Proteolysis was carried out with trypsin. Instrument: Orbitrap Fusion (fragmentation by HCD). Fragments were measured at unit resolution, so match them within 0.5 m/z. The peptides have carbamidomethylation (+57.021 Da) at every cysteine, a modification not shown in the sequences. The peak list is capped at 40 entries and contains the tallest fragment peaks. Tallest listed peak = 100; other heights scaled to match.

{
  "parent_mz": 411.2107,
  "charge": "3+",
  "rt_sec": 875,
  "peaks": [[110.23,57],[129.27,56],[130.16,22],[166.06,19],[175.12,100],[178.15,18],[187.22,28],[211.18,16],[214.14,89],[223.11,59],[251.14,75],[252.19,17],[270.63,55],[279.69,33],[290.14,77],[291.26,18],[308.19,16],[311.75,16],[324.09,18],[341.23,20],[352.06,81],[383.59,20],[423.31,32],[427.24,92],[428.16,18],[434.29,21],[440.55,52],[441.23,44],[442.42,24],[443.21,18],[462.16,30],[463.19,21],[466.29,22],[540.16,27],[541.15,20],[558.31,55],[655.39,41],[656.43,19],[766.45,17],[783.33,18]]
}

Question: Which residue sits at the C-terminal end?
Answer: Residue: arginine (R).

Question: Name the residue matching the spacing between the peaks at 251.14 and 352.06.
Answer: The gap amounts to 100.92; the matching residue is threonine (T) at residue mass 101.05.

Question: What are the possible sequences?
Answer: HLTPQDIHDR
Match confidence: firm, 99%
Competing matches: none in contention

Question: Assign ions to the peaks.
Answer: [(175.12, "y1"), (214.14, "y3++"), (223.11, "a2"), (251.14, "b2"), (270.63, "y4++"), (290.14, "y2"), (352.06, "b3"), (427.24, "y3"), (428.16, "y3 isotope"), (440.55, "y7++"), (540.16, "y4"), (655.39, "y5"), (656.43, "y5 isotope"), (783.33, "y6")]